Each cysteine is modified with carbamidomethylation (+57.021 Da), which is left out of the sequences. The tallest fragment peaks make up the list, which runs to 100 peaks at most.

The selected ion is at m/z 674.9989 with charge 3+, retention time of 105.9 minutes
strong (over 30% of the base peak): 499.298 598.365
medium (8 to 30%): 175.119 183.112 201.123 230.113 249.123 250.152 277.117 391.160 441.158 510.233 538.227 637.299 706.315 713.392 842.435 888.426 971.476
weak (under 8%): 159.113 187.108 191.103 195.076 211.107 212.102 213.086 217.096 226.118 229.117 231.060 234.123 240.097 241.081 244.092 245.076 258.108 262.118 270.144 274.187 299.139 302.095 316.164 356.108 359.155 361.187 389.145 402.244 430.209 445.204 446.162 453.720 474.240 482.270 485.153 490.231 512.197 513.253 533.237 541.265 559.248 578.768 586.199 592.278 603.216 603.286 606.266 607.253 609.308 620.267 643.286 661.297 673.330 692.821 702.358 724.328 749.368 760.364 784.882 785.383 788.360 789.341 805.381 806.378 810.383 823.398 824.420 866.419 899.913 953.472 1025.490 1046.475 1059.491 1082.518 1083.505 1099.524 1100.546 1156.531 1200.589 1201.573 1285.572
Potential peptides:
1. FENFVSVTQEEDVPQVR, 99%
Mass error: +2.7 ppm
Intensity explained: 68%
Cleavages seen: 15 of 16
From protein: Nuclear cap-binding protein subunit 1 (NCBP1, Q09161)
Position in protein: 149-165
Stretches of unproven order: F1-E2
Assigned peaks: 159.113 internal VS-CO, 175.119 y_1, 183.112 internal VT-H2O, 187.108 internal VS, 201.123 internal VT, 212.102 internal TQ-H2O, 226.118 internal PQ, 230.113 internal TQ, 234.123 internal NF-CO, 240.097 internal QE-H2O, 244.092 internal EN, 245.076 internal ED, 249.123 a_2, 250.152 y_4++, 258.108 internal QE, 262.118 internal NF, 274.187 y_2, 277.117 b_2, 359.155 internal TQE, 361.187 internal NFV, 391.160 b_3, 402.244 y_3, 482.270 y_4-NH3, 490.231 internal ENFV, 499.298 y_4, 510.233 a_4, 538.227 b_4, 541.265 y_9-H2O++, 592.278 y_10-NH3++, 598.365 y_5, 620.267 b_5-NH3, 637.299 b_5, 706.315 b_6-H2O, 713.392 y_6, 724.328 b_6, 805.381 b_7-H2O, 823.398 b_7, 824.420 y_7-H2O, 842.435 y_7, 953.472 y_8-H2O, 971.476 y_8, 1099.524 y_9, 1200.589 y_10

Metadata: Biological source: Homo sapiens. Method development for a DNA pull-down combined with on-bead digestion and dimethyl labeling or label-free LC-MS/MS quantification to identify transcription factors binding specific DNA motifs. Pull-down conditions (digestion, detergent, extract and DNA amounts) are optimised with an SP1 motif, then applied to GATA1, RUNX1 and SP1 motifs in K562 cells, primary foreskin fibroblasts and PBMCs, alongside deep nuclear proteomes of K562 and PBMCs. Precursor fragmentation: HCD.